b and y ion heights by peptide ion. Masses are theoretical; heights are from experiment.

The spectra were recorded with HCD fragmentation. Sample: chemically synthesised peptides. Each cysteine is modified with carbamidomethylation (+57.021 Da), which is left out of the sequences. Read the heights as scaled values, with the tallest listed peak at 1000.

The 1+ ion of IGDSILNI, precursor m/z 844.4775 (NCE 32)
<pre>
171.113 : 83 (b2+)
246.145 : 202 (y2+)
286.140 : 428 (b3+)
359.229 : 83 (y3+)
373.172 : 1000 (b4+)
486.256 : 488 (b5+)
599.340 : 71 (b6+)
713.383 : 48 (b7+)
731.393 : 24 (y7+)
</pre>

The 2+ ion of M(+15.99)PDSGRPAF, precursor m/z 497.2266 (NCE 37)
<pre>
166.086 : 240 (y1+)
237.123 : 40 (y2+)
245.095 : 80 (b2+)
334.176 : 310 (y3+)
360.122 : 20 (b3+)
379.169 : 10 (b7++)
423.709 : 300 (y8++)
490.277 : 70 (y4+)
547.299 : 360 (y5+)
634.331 : 1000 (y6+)
749.358 : 810 (y7+)
846.410 : 650 (y8+)
</pre>

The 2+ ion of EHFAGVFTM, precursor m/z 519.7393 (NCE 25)
<pre>
150.058 : 740 (y1+)
251.106 : 940 (y2+)
267.109 : 120 (b2+)
394.690 : 50 (b7++)
398.174 : 120 (y3+)
414.177 : 110 (b3+)
445.214 : 200 (b8++)
485.214 : 70 (b4+)
542.236 : 100 (b5+)
641.304 : 870 (b6+)
788.373 : 1000 (b7+)
889.420 : 410 (b8+)
</pre>

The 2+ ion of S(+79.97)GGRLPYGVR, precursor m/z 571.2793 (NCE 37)
<pre>
175.119 : 500 (y1+)
274.187 : 30 (y2+)
296.166 : 90 (y5++)
331.209 : 60 (y3+)
352.708 : 20 (y6++)
430.759 : 30 (y7++)
438.150 : 20 (b4+)
459.269 : 60 (y8++)
487.780 : 1000 (y9++)
494.272 : 70 (y4+)
591.325 : 810 (y5+)
704.409 : 370 (y6+)
</pre>

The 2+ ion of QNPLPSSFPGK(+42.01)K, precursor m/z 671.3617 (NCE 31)
<pre>
147.113 : 20 (y1+)
243.109 : 260 (b2+)
317.218 : 30 (y2+)
340.162 : 130 (b3+)
374.240 : 30 (y3+)
445.243 : 210 (y8++)
453.246 : 30 (b4+)
471.293 : 520 (y4+)
501.785 : 20 (y9++)
550.311 : 20 (y10++)
618.361 : 60 (y5+)
705.393 : 60 (y6+)
792.425 : 70 (y7+)
889.478 : 1000 (y8+)
1002.562 : 50 (y9+)
1099.615 : 310 (y10+)
</pre>

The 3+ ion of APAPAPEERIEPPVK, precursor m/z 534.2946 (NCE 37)
<pre>
147.113 : 230 (y1+)
169.097 : 1000 (b2+)
240.134 : 190 (b3+)
246.181 : 20 (y2+)
337.187 : 10 (b4+)
343.234 : 100 (y3+)
440.287 : 610 (y4+)
484.282 : 80 (y8++)
581.299 : 10 (b11++)
597.330 : 740 (y10++)
632.848 : 240 (y11++)
681.375 : 670 (y12++)
716.893 : 260 (y13++)
765.420 : 40 (y14++)
838.515 : 30 (y7+)
967.557 : 50 (y8+)
1096.600 : 30 (y9+)
1193.652 : 260 (y10+)
1264.690 : 80 (y11+)
</pre>

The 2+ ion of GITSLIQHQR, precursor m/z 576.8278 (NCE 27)
<pre>
171.113 : 180 (b2+)
175.119 : 190 (y1+)
272.160 : 130 (b3+)
303.178 : 220 (y2+)
359.193 : 70 (b4+)
397.735 : 60 (y6++)
440.236 : 280 (y3+)
441.251 : 380 (y7++)
472.277 : 60 (b5+)
491.775 : 1000 (y8++)
568.295 : 770 (y4+)
681.379 : 770 (y5+)
794.463 : 190 (y6+)
850.478 : 60 (b8+)
881.495 : 370 (y7+)
982.543 : 390 (y8+)
</pre>

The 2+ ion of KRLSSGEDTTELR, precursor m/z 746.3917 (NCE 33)
<pre>
175.119 : 590 (y1+)
285.203 : 180 (b2+)
288.203 : 1000 (y2+)
602.794 : 150 (b11++)
619.341 : 610 (y5+)
659.336 : 80 (b12++)
682.344 : 290 (y12++)
734.368 : 130 (y6+)
758.416 : 110 (b7+)
873.442 : 530 (b8+)
1094.496 : 160 (y10+)
1204.580 : 400 (b11+)
1207.580 : 230 (y11+)
1317.664 : 70 (b12+)
</pre>

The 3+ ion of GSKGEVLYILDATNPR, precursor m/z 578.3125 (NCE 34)
<pre>
137.081 : 40 (b3++)
175.119 : 90 (y1+)
272.172 : 180 (y2+)
330.177 : 10 (b4+)
336.190 : 10 (b7++)
386.215 : 80 (y3+)
393.709 : 10 (y7++)
417.721 : 40 (b8++)
459.220 : 60 (b5+)
474.263 : 10 (b9++)
487.262 : 250 (y4+)
558.299 : 750 (y5+)
671.372 : 380 (b7+)
673.326 : 1000 (y6+)
786.410 : 600 (y7+)
834.436 : 450 (b8+)
899.495 : 110 (y8+)
947.520 : 160 (b9+)
1062.558 : 40 (y9+)
</pre>

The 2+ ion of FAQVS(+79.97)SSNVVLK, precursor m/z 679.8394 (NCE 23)
<pre>
147.113 : 230 (y1+)
219.113 : 250 (b2+)
260.197 : 400 (y2+)
347.171 : 980 (b3+)
359.265 : 450 (y3+)
446.240 : 400 (b4+)
570.787 : 920 (y10++)
572.377 : 90 (y5+)
606.305 : 270 (y11++)
659.409 : 110 (y6+)
746.441 : 220 (y7+)
913.439 : 1000 (y8+)
1000.414 : 270 (b9+)
1012.507 : 670 (y9+)
1099.482 : 170 (b10+)
1212.566 : 100 (b11+)
</pre>